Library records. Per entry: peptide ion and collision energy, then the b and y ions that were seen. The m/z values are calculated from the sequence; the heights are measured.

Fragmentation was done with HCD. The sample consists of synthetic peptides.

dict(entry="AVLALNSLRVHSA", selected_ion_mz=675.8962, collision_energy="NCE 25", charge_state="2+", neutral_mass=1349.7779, peakList={
    171.1128: (440, "b2"),
    177.0870: (180, "y2"),
    284.1969: (799, "b3"),
    314.1459: (430, "y3"),
    355.2340: (679, "b4"),
    413.2143: (210, "y4"),
    468.3181: (190, "b5"),
    469.7927: (110, "b9 2+"),
    498.7829: (100, "y9 2+"),
    534.3015: (240, "y10 2+"),
    569.3154: (190, "y5"),
    587.8564: (999, "b11 2+"),
    590.8435: (819, "y11 2+"),
    631.3724: (759, "b12 2+"),
    640.3777: (210, "y12 2+"),
    669.3930: (90, "b7"),
    682.3995: (140, "y6"),
    769.4315: (280, "y7"),
    883.4744: (789, "y8"),
    938.5782: (210, "b9"),
    996.5585: (460, "y9"),
    1037.6466: (480, "b10"),
    1067.5956: (390, "y10"),
    1180.6797: (200, "y11")
})

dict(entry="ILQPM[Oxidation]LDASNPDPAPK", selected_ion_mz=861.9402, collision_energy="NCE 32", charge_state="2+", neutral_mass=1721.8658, peakList={
    147.1128: (60, "y1"),
    227.1754: (270, "b2"),
    244.1656: (649, "y2"),
    315.2027: (50, "y3"),
    355.2340: (150, "b3"),
    412.2554: (999, "y4"),
    527.2824: (10, "y5"),
    624.3351: (300, "y6"),
    636.3005: (20, "y12 2+"),
    684.8268: (450, "y13 2+"),
    738.3781: (80, "y7"),
    825.4101: (150, "y8"),
    896.4472: (220, "y9"),
    1011.4742: (220, "y10"),
    1124.5582: (220, "y11"),
    1271.5936: (30, "y12"),
    1368.6464: (340, "y13"),
    1479.7148: (20, "b14")
})

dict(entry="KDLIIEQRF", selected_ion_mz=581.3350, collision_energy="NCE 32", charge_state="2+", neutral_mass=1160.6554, peakList={
    166.0863: (40, "y1"),
    244.1292: (280, "b2"),
    322.1874: (40, "y2"),
    357.2133: (260, "b3"),
    450.2459: (360, "y3"),
    470.2973: (140, "b4"),
    498.7955: (40, "b8 2+"),
    579.2885: (380, "y4"),
    583.3813: (50, "b5"),
    692.3726: (999, "y5"),
    712.4240: (30, "b6"),
    805.4567: (629, "y6"),
    918.5407: (639, "y7"),
    1033.5676: (779, "y8")
})

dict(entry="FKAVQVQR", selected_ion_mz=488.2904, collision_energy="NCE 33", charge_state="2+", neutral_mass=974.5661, peakList={
    175.1190: (110, "y1"),
    276.1707: (110, "b2"),
    303.1775: (20, "y2"),
    347.2078: (60, "b3"),
    402.2459: (50, "y3"),
    414.7561: (170, "y7 2+"),
    530.3045: (180, "y4"),
    629.3729: (270, "y5"),
    700.4100: (999, "y6"),
    828.5050: (40, "y7")
})